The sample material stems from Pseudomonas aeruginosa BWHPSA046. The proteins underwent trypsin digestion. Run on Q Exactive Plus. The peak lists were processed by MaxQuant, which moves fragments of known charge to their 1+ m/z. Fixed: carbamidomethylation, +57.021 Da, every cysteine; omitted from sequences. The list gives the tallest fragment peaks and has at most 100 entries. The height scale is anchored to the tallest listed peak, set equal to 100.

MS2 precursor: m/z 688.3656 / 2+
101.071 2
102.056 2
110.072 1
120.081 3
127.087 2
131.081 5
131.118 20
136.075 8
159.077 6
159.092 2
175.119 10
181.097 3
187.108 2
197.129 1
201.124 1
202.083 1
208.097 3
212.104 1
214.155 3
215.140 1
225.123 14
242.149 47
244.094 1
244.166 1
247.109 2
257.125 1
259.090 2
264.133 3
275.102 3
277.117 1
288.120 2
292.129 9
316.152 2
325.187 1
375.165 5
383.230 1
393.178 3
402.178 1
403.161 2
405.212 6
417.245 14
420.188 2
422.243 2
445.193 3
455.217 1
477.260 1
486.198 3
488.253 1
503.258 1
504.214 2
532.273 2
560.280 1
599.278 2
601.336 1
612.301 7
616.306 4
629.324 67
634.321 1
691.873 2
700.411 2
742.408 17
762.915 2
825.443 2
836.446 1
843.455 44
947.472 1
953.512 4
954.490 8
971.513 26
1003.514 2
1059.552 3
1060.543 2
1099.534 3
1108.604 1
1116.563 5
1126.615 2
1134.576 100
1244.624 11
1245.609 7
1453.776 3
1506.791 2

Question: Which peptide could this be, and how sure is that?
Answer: IQYQTIPDLER
Probability: 0.99

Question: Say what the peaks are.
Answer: 101.071: imm Q | 102.056: imm E | 136.075: imm Y | 175.119: y1 | 197.129: int TI-H2O | 214.155: a2 | 215.140: int TI | 225.123: b2-NH3 | 242.149: b2 | 264.133: int QY-CO | 292.129: int QY | 375.165: int YQT-H2O | 393.178: int YQT | 405.212: b3 | 417.245: y3 | 420.188: int QYQ | 477.260: y8-H2O^2 | 532.273: y4 | 612.301: y5-NH3 | 616.306: b5-H2O | 629.324: y5 | 634.321: b5 | 742.408: y6 | 825.443: y7-H2O | 843.455: y7 | 953.512: y8-H2O | 954.490: y8-NH3 | 971.513: y8 | 1116.563: y9-H2O | 1134.576: y9 | 1244.624: y10-H2O | 1245.609: y10-NH3

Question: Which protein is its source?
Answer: Chaperone protein ClpB (clpB, Q9HVN5), residues 501 to 511.